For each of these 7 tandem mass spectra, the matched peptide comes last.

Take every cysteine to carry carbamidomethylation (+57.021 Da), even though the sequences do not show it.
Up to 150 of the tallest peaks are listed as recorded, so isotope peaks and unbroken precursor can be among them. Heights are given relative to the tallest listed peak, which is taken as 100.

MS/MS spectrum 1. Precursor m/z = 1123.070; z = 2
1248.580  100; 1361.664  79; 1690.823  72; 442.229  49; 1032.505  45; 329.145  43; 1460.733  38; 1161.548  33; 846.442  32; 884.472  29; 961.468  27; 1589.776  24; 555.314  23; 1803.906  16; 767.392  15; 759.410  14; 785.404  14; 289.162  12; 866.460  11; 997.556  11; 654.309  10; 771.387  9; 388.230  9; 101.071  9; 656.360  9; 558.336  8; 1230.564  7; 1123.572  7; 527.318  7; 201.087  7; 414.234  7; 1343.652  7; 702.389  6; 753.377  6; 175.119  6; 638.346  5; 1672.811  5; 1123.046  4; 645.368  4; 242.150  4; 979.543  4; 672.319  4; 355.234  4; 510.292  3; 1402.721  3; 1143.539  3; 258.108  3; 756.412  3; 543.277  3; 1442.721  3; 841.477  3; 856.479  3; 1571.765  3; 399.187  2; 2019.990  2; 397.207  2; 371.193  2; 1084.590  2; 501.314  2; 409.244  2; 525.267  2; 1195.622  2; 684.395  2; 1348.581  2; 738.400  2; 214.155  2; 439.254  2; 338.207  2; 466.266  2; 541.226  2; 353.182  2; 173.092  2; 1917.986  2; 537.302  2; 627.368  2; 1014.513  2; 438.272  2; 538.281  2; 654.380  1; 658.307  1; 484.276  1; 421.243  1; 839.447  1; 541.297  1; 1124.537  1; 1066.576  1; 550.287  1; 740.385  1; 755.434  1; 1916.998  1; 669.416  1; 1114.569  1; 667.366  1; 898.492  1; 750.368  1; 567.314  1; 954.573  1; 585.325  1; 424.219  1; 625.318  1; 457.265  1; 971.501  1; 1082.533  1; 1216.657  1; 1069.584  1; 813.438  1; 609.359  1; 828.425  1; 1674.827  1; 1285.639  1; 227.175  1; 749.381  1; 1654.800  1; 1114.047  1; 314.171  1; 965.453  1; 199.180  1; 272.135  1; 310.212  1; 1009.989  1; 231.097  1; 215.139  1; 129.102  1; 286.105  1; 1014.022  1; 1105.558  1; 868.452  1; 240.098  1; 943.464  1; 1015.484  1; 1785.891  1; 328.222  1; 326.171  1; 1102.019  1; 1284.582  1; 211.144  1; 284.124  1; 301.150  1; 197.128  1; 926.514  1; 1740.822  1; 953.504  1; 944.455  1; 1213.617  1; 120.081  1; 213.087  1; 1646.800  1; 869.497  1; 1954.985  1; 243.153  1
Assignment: AEQLITEVLSEADSGGSGLVNR, probability 99%
Mods: none
Molecular formula: C93H157N27O37
Order not fixed by the main ion series: A1-E2
Annotation: 1248.580 -> y13; 1361.664 -> y14; 1690.823 -> y17; 442.229 -> b4; 1032.505 -> y11; 329.145 -> b3; 1460.733 -> y15; 1161.548 -> y12; 846.442 -> y9; 884.472 -> b8; 961.468 -> y10; 1589.776 -> y16; 555.314 -> b5; 1803.906 -> y18; 767.392 -> b7-H2O; 759.410 -> y8; 785.404 -> b7; 289.162 -> y2; 866.460 -> b8-H2O; 997.556 -> b9; 388.230 -> y3; 101.071 -> imm Q; 656.360 -> b6; 558.336 -> y5; 1230.564 -> y13-H2O; 527.318 -> a5; 201.087 -> b2; 414.234 -> a4; 1343.652 -> y14-H2O; 702.389 -> y7; 175.119 -> y1; 638.346 -> b6-H2O; 1672.811 -> y17-H2O; 645.368 -> y6; 242.150 -> QL internal; 979.543 -> b9-H2O; 355.234 -> QLI internal; 1143.539 -> y12-H2O; 258.108 -> EQ internal; 1442.721 -> y15-H2O; 856.479 -> a8; 1571.765 -> y16-H2O; 371.193 -> EQL internal; 1084.590 -> b10; 501.314 -> y4; 1195.622 -> b11-H2O; 214.155 -> QL-CO internal; 353.182 -> EQL-H2O internal; 173.092 -> a2; 1917.986 -> y19 isotope; 537.302 -> b5-H2O; 538.281 -> b5-NH3; 484.276 -> EQLI internal; 1066.576 -> b10-H2O; 1916.998 -> y19; 424.219 -> b4-H2O; 457.265 -> LITE internal; 828.425 -> y9-H2O; 227.175 -> LI internal; 199.180 -> LI-CO internal; 272.135 -> y2-NH3; 310.212 -> LIT-H2O internal; 231.097 -> TE internal; 215.139 -> IT internal; 1014.022 -> y20-H2O++; 240.098 -> EQ-H2O internal; 943.464 -> y10-H2O; 1015.484 -> y11-NH3; 1785.891 -> y18-H2O; 328.222 -> LIT internal; 301.150 -> a3; 197.128 -> IT-H2O internal; 213.087 -> TE-H2O internal; 243.153 -> QL internal isotope

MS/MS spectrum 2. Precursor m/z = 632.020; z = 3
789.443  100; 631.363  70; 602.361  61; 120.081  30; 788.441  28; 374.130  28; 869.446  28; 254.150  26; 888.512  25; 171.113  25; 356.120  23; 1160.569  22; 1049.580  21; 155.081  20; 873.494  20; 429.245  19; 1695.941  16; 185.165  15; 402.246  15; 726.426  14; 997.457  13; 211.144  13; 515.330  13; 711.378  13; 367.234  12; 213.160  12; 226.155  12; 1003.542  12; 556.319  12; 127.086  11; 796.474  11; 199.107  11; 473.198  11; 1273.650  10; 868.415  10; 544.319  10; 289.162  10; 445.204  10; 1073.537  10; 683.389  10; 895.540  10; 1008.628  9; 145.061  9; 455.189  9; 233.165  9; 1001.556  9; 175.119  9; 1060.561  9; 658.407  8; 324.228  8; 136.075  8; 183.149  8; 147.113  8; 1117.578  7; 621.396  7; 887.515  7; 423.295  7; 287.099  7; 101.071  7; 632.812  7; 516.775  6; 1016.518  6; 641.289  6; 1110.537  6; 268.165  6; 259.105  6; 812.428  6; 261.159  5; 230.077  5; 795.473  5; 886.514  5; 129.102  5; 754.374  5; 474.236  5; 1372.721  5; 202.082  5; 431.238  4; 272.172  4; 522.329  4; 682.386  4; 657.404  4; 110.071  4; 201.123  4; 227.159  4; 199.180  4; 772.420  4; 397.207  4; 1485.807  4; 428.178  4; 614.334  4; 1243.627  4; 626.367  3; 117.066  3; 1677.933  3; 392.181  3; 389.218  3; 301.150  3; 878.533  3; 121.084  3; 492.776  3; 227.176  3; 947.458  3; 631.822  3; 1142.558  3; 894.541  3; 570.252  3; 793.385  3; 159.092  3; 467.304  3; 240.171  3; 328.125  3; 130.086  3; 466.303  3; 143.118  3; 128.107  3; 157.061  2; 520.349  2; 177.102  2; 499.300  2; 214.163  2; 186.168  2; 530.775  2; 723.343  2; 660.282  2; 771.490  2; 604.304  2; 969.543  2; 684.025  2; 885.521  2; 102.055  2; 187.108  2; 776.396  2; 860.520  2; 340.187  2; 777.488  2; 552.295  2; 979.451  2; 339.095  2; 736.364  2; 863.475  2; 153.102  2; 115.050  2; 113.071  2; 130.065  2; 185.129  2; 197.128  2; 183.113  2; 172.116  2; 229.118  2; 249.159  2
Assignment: TPPLIVLSGFGTGEQHLK, probability 99%
Mods: none
Molecular formula: C87H140N22O25
Order not fixed by the main ion series: T1-P2, P3-L4, G13-L17
Annotation: 120.081 -> imm F; 869.446 -> y8; 171.113 -> a2; 1160.569 -> y11; 1695.941 -> y16; 711.378 -> y6; 199.107 -> b2; 1273.650 -> y12; 1073.537 -> y10; 324.228 -> PLI internal; 147.113 -> y1; 621.396 -> b6; 423.295 -> PLIV internal; 101.071 -> imm Q; 1016.518 -> y9; 268.165 -> a3; 812.428 -> y7; 129.102 -> y1-H2O; 1372.721 -> y13; 522.329 -> b5; 110.071 -> imm H; 1485.807 -> y14; 1677.933 -> y16-H2O; 878.533 -> b9; 121.084 -> imm F isotope; 1142.558 -> y11-H2O; 130.086 -> y1-NH3; 520.349 -> PPLIV internal; 102.055 -> imm E; 860.520 -> b9-H2O; 172.116 -> a2 isotope

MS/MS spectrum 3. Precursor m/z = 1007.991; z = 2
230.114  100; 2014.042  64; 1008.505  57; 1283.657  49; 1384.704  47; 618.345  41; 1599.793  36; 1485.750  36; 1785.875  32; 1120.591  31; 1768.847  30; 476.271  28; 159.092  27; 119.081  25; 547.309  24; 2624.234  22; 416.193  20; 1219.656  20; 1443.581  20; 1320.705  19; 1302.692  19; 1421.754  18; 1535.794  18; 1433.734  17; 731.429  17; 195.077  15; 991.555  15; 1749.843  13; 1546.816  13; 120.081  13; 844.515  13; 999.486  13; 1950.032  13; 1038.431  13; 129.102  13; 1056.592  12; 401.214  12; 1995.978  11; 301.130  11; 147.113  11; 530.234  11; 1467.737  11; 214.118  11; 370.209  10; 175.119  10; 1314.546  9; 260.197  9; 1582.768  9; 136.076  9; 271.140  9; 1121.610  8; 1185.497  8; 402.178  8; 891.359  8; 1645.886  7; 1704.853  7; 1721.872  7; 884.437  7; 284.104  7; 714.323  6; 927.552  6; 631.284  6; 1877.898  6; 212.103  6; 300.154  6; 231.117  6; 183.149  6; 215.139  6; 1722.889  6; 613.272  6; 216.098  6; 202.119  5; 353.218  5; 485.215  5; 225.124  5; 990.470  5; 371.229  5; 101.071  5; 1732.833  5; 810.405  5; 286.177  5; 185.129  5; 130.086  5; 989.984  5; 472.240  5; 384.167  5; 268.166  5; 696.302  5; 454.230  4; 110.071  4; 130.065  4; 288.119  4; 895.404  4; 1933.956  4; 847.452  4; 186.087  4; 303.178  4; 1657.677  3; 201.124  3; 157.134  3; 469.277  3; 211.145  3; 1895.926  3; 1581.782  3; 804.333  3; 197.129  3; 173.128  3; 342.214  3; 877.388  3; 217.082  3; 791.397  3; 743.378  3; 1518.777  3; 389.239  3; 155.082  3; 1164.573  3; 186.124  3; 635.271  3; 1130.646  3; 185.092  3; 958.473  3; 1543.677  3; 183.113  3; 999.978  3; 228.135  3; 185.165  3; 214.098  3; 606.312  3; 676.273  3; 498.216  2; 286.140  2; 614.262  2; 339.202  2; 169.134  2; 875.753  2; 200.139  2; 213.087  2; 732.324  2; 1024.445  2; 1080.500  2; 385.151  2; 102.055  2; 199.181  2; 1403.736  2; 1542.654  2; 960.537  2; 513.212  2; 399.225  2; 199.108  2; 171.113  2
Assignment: TQWNTTYEM(+15.99)LLAASELK, probability 99%
Mods: oxidation on M9
Molecular formula: C89H139N21O30S
Order not fixed by the main ion series: T1-Q2
Annotation: 230.114 -> b2; 1283.657 -> y11; 1384.704 -> y12; 618.345 -> y6; 1599.793 -> y14; 1485.750 -> y13; 1785.875 -> y15; 1120.591 -> y10; 1768.847 -> y15-NH3; 476.271 -> y4; 159.092 -> imm W; 547.309 -> y5; 416.193 -> b3; 1219.656 -> y11-CH4SO; 1320.705 -> y12-CH4SO; 1421.754 -> y13-CH4SO; 1535.794 -> y14-CH4SO; 731.429 -> y7; 991.555 -> y9; 844.515 -> y8; 999.486 -> precursor-NH3++; 129.102 -> y1-H2O; 1056.592 -> y10-CH4SO; 301.130 -> WN internal; 147.113 -> y1; 530.234 -> b4; 1467.737 -> y13-H2O; 260.197 -> y2; 1582.768 -> y14-NH3; 136.076 -> imm Y; 402.178 -> WNT internal; 1721.872 -> y15-CH4SO; 884.437 -> y15-H2O++; 714.323 -> b6-H2O; 927.552 -> y9-CH4SO; 631.284 -> b5; 212.103 -> b2-H2O; 231.117 -> b2 isotope; 1722.889 -> y15-CH4SO isotope; 613.272 -> b5-H2O; 216.098 -> NT internal; 202.119 -> a2; 371.229 -> y3-H2O; 101.071 -> imm Q; 185.129 -> LA internal; 130.086 -> y1-NH3; 384.167 -> WNT-H2O internal; 288.119 -> ASE internal; 157.134 -> LA-CO internal; 1895.926 -> y16-H2O; 1581.782 -> y14-H2O; 877.388 -> b7-H2O; 217.082 -> SE internal; 791.397 -> y14-H2O++; 743.378 -> y13++; 389.239 -> y3; 614.262 -> b5-NH3; 213.087 -> b2-NH3; 732.324 -> b6; 1024.445 -> b8; 102.055 -> imm E; 513.212 -> b4-NH3

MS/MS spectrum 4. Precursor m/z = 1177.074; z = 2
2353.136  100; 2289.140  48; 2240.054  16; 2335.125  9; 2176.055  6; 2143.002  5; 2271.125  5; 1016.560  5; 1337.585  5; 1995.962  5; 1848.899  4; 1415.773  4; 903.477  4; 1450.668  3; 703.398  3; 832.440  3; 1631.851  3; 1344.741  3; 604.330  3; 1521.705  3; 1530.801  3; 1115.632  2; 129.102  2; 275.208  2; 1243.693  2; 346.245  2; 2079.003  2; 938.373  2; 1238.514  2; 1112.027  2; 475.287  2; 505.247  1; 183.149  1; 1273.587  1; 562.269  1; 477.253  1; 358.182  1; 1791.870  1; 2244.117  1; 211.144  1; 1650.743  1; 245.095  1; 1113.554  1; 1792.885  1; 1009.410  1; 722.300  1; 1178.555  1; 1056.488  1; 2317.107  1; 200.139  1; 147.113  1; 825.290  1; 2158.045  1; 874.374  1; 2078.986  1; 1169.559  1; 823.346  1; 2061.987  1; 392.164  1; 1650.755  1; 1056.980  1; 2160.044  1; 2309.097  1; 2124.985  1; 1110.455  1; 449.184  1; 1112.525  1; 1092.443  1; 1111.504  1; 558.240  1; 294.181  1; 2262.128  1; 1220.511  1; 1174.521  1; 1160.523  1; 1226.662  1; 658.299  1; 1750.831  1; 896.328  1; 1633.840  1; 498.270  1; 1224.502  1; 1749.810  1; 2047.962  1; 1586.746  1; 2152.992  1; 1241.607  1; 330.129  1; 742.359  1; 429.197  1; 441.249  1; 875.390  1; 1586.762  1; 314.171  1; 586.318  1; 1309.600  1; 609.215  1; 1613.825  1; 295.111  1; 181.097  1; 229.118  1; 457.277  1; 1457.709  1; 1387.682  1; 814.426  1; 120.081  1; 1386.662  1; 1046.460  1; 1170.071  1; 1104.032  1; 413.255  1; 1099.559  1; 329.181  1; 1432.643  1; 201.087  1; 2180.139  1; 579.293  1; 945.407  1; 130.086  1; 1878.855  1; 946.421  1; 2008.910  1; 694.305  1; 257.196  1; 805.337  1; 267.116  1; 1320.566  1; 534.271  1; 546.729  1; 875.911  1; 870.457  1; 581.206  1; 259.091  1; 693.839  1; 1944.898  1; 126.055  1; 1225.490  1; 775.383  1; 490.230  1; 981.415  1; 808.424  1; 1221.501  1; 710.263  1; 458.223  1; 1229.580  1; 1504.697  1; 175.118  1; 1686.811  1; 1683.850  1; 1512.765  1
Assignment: LPM(+15.99)FGCTDATQVLAEVEEAKK, probability 99%
Mods: oxidation on M3
Molecular formula: C101H165N25O35S2
Order not fixed by the main ion series: none
Annotation: 2353.136 -> precursor; 2240.054 -> y20; 2176.055 -> y20-CH4SO; 2143.002 -> y19; 1016.560 -> y9; 1337.585 -> b12; 1995.962 -> y18; 1848.899 -> y17; 1415.773 -> y13; 903.477 -> y8; 1450.668 -> b13; 703.398 -> y6; 832.440 -> y7; 1631.851 -> y15; 1344.741 -> y12; 604.330 -> y5; 1521.705 -> b14; 1530.801 -> y14; 1115.632 -> y10; 129.102 -> y1-H2O; 275.208 -> y2; 1243.693 -> y11; 346.245 -> y3; 2079.003 -> y19-CH4SO; 938.373 -> b8; 1238.514 -> b11; 1112.027 -> y20-NH3++; 475.287 -> y4; 505.247 -> b4; 183.149 -> a2; 1273.587 -> b12-CH4SO; 562.269 -> b5; 477.253 -> a4; 358.182 -> b3; 1791.870 -> y16; 211.144 -> b2; 1650.743 -> b15; 1792.885 -> y16 isotope; 1009.410 -> b9; 722.300 -> b6; 147.113 -> y1; 874.374 -> b8-CH4SO; 823.346 -> b7; 392.164 -> PM(+15.99)F internal; 2124.985 -> y19-H2O; 1110.455 -> b10; 449.184 -> PM(+15.99)FG internal; 1112.525 -> y20-NH3++ isotope; 1092.443 -> b10-H2O; 294.181 -> b3-CH4SO; 1220.511 -> b11-H2O; 1174.521 -> b11-CH4SO; 1226.662 -> y11-NH3; 658.299 -> b6-CH4SO; 498.270 -> b5-CH4SO; 1749.810 -> b16; 1586.746 -> b15-CH4SO; 330.129 -> EEA internal; 429.197 -> AEVE internal; 441.249 -> b4-CH4SO; 314.171 -> LAE internal; 586.318 -> y5-H2O; 609.215 -> PM(+15.99)FGC internal; 1613.825 -> y15-H2O; 457.277 -> y4-H2O; 1457.709 -> b14-CH4SO; 814.426 -> y7-H2O; 120.081 -> imm F; 1386.662 -> b13-CH4SO; 1046.460 -> b10-CH4SO; 329.181 -> TQV internal; 945.407 -> b9-CH4SO; 130.086 -> y1-NH3; 1878.855 -> b17; 694.305 -> a6; 257.196 -> y2-H2O; 805.337 -> b7-H2O; 1320.566 -> b12-NH3; 534.271 -> a5; 981.415 -> a9; 710.263 -> PM(+15.99)FGCT internal; 458.223 -> EEAK internal

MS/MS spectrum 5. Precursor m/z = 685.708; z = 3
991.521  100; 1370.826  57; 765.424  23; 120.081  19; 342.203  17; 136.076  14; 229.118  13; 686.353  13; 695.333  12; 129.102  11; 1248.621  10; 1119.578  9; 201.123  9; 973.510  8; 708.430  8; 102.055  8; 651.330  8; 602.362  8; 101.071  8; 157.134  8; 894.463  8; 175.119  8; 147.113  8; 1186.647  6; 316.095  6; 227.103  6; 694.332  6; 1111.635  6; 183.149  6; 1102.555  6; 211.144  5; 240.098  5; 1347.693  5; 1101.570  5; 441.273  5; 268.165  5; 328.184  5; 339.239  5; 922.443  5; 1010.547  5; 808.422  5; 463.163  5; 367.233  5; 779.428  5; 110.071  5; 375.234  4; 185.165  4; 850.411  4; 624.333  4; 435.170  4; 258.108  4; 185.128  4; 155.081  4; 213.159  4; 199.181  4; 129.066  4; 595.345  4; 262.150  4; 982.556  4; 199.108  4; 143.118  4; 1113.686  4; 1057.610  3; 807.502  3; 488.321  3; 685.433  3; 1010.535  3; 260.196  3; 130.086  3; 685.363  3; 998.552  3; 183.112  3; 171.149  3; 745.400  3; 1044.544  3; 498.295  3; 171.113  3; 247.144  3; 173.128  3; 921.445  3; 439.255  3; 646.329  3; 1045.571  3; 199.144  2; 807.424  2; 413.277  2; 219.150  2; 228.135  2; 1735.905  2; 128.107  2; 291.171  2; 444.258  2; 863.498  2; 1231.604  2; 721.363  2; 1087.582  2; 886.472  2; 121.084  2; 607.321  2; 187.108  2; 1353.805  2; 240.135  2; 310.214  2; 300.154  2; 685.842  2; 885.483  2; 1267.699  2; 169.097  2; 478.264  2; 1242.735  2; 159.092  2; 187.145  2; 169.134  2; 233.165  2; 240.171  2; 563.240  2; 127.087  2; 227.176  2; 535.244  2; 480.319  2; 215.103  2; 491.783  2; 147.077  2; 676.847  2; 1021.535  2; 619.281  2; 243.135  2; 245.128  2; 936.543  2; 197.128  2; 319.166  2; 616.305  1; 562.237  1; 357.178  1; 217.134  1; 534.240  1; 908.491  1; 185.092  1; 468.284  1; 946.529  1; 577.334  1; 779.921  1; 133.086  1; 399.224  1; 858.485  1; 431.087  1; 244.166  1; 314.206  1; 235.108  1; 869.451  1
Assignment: LDLVGPIVEQPEYNLLSR, probability 99%
Mods: none
Molecular formula: C93H151N23O29
Order not fixed by the main ion series: L1-D2
Annotation: 991.521 -> y8; 765.424 -> y6; 342.203 -> b3; 136.076 -> imm Y; 229.118 -> b2; 1248.621 -> y10; 1119.578 -> y9; 201.123 -> a2; 973.510 -> y8-H2O; 708.430 -> b7; 102.055 -> imm E; 602.362 -> y5; 101.071 -> imm Q; 894.463 -> y7; 175.119 -> y1; 227.103 -> PE internal; 183.149 -> PI-CO internal; 1102.555 -> y9-NH3; 211.144 -> PI internal; 240.098 -> EQ-H2O internal; 1347.693 -> y11; 1101.570 -> y9-H2O; 441.273 -> b4; 268.165 -> GPI internal; 328.184 -> DLV internal; 367.233 -> LVGP internal; 375.234 -> y3; 185.165 -> LV-CO internal; 258.108 -> EQ internal; 155.081 -> GP internal; 213.159 -> LV internal; 199.181 -> LL-CO internal; 595.345 -> b6; 262.150 -> y2; 199.108 -> PE-CO internal; 807.502 -> b8; 488.321 -> y4; 498.295 -> b5; 439.255 -> PIVE internal; 413.277 -> a4; 228.135 -> NL internal; 1231.604 -> y10-NH3; 310.214 -> PIV internal; 127.087 -> GP-CO internal; 227.176 -> LL internal; 245.128 -> y2-NH3; 936.543 -> b9; 616.305 -> y10-NH3++; 357.178 -> VEQ internal; 577.334 -> b6-H2O; 314.206 -> a3

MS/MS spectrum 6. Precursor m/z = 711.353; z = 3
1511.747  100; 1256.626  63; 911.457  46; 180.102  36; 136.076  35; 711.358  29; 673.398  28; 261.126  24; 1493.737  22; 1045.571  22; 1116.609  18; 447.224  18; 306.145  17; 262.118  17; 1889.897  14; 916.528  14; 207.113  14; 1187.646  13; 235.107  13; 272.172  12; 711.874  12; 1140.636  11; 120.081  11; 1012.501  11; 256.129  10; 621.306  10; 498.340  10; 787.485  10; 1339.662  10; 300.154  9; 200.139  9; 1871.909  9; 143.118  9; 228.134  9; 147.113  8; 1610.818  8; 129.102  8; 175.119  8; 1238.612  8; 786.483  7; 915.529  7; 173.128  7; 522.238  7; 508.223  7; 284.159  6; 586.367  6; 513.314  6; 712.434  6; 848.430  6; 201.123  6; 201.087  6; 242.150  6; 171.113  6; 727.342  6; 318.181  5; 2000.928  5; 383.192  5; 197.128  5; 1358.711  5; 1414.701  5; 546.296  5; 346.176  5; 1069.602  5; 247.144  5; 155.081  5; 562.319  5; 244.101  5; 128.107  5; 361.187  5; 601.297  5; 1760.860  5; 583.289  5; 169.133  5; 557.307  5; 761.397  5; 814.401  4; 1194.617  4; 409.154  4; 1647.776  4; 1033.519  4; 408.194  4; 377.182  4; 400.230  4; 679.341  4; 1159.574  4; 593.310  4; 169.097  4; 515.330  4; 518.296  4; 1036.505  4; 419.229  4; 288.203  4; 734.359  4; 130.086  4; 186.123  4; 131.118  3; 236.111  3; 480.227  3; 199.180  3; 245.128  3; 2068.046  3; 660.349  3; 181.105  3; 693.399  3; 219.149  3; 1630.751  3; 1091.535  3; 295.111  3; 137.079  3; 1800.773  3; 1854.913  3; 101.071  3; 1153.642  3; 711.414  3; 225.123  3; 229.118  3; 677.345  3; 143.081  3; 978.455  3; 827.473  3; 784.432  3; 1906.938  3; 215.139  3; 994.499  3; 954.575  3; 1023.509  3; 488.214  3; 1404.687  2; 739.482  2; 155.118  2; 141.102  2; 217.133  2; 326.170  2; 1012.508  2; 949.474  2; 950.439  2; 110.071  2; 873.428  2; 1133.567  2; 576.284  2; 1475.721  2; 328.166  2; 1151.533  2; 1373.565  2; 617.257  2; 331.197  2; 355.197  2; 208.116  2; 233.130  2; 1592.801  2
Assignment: IM(+15.99)FNVPGTPFTPHDTNSLK, probability 99%
Mods: oxidation on M2
Molecular formula: C96H146N24O29S
Order not fixed by the main ion series: I1-M2, T15-L18
Annotation: 1511.747 -> y14; 1256.626 -> y11; 911.457 -> y8; 711.358 -> precursor+++; 261.126 -> b2; 1493.737 -> y14-H2O; 447.224 -> y8-H2O++; 120.081 -> imm F; 1012.501 -> y9; 256.129 -> PGT internal; 621.306 -> b5; 1339.662 -> y12-H2O; 147.113 -> y1; 1610.818 -> y15; 129.102 -> y1-H2O; 1238.612 -> y11-H2O; 522.238 -> b4; 508.223 -> M(+15.99)FNV internal; 197.128 -> b2-CH4SO; 1414.701 -> y13; 346.176 -> TPF internal; 562.319 -> y5; 361.187 -> FNV internal; 601.297 -> PGTPFT internal; 557.307 -> b5-CH4SO; 814.401 -> y7; 409.154 -> M(+15.99)FN internal; 408.194 -> b3; 679.341 -> y12++; 1159.574 -> y10; 593.310 -> a5; 130.086 -> y1-NH3; 1854.913 -> y17-NH3; 677.345 -> y6; 994.499 -> y9-H2O; 110.071 -> imm H; 328.166 -> TPF-H2O internal; 355.197 -> VPGT internal; 233.130 -> a2; 1592.801 -> y15-H2O

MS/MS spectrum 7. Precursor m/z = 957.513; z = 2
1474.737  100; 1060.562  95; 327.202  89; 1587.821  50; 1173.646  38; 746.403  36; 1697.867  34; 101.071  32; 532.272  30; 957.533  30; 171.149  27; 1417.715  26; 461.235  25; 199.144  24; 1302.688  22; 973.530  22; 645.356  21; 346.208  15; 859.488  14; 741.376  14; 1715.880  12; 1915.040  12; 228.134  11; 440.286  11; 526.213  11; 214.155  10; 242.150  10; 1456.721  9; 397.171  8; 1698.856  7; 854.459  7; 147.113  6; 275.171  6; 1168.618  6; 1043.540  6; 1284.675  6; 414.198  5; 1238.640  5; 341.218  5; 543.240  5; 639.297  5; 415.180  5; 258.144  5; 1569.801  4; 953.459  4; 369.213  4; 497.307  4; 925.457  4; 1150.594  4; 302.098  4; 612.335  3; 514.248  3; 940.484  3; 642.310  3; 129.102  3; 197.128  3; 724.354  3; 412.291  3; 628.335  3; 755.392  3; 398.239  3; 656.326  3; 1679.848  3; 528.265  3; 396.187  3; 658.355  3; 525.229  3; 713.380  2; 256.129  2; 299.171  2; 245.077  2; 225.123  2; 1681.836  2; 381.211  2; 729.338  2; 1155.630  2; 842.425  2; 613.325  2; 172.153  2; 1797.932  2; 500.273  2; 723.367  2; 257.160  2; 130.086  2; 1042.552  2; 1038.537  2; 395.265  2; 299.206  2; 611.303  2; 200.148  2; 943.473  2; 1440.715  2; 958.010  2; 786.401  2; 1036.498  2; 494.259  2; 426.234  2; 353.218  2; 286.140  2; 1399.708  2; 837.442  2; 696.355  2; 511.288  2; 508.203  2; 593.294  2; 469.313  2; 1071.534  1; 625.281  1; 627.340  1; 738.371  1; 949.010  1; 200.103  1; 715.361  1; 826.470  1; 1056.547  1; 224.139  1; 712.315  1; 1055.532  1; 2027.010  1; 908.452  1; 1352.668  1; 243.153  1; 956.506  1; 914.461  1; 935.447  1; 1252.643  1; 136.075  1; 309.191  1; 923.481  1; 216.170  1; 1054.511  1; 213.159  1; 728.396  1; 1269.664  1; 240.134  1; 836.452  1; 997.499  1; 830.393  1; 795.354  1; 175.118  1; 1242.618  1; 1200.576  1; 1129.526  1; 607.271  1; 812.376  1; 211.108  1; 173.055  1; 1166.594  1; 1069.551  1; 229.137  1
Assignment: VVQLGDEISNLTLADAQK, probability 99%
Mods: none
Molecular formula: C82H140N22O30
Order not fixed by the main ion series: none
Annotation: 1474.737 -> y14; 1060.562 -> y10; 327.202 -> b3; 1587.821 -> y15; 1173.646 -> y11; 746.403 -> y7; 1697.867 -> y16-H2O; 101.071 -> imm Q; 532.272 -> y5; 171.149 -> a2; 1417.715 -> y13; 461.235 -> y4; 199.144 -> b2; 1302.688 -> y12; 973.530 -> y9; 645.356 -> y6; 346.208 -> y3; 859.488 -> y8; 741.376 -> b7; 1715.880 -> y16; 228.134 -> VQ internal; 440.286 -> b4; 214.155 -> QL-CO internal; 242.150 -> QL internal; 1456.721 -> y14-H2O; 1698.856 -> y16-H2O isotope; 854.459 -> b8; 147.113 -> y1; 275.171 -> y2; 1168.618 -> b11; 1043.540 -> y10-NH3; 1284.675 -> y12-H2O; 414.198 -> QLGD internal; 341.218 -> VQL internal; 415.180 -> LGDE internal; 258.144 -> y2-NH3; 1569.801 -> y15-H2O; 497.307 -> b5; 302.098 -> GDE internal; 612.335 -> b6; 129.102 -> y1-H2O; 724.354 -> b7-NH3; 412.291 -> a4; 628.335 -> y6-NH3; 398.239 -> VQLG internal; 713.380 -> a7; 299.171 -> QLG internal; 245.077 -> DE internal; 1155.630 -> y11-H2O; 172.153 -> a2 isotope; 1797.932 -> y17-NH3; 723.367 -> b7-H2O; 257.160 -> y2-H2O; 130.086 -> y1-NH3; 1042.552 -> y10-H2O; 299.206 -> a3; 200.148 -> b2 isotope; 286.140 -> LGD internal; 1399.708 -> y13-H2O; 837.442 -> b8-NH3; 469.313 -> a5; 627.340 -> y6-H2O; 200.103 -> AQ internal; 826.470 -> a8; 1055.532 -> b10; 243.153 -> QL internal isotope; 1252.643 -> b12-NH3; 309.191 -> b3-H2O; 923.481 -> b9-H2O; 728.396 -> y7-H2O; 1269.664 -> b12; 836.452 -> b8-H2O; 173.055 -> GD internal; 229.137 -> VQ internal isotope

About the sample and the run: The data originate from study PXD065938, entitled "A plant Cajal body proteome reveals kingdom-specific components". Species: Nicotiana benthamiana. Digested with trypsin. Fragments with a clear isotope pattern were recalculated as singly charged ions.